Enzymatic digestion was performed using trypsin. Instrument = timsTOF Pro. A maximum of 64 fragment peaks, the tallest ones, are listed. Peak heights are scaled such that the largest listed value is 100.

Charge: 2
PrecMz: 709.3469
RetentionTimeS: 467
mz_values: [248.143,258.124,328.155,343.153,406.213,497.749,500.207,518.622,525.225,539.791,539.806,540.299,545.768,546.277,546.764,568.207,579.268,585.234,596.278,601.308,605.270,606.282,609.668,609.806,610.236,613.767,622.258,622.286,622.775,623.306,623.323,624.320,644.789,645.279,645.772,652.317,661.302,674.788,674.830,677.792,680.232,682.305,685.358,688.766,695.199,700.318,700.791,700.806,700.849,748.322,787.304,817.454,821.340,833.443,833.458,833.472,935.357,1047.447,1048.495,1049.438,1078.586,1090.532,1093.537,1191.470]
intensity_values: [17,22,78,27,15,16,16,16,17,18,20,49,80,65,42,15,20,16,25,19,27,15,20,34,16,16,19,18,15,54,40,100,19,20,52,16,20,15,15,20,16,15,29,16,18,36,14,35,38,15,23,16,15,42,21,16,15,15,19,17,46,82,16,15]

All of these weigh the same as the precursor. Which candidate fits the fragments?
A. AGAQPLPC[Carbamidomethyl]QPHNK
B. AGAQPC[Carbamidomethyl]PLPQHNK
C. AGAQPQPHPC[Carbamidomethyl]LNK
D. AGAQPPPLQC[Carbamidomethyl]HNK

Answer: B
b and y ion matches: 5 for A, 8 for B, 4 for C and 4 for D.

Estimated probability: 99%
Marked peaks: b4 328.155, y9^2 545.768, b6-17 568.207, b11^2 579.268, b6 585.234, y5-17 606.282, y10^2 609.806, y5 623.323, b7 682.305, precursor-17^2 700.849, y7 833.458, y9 1090.532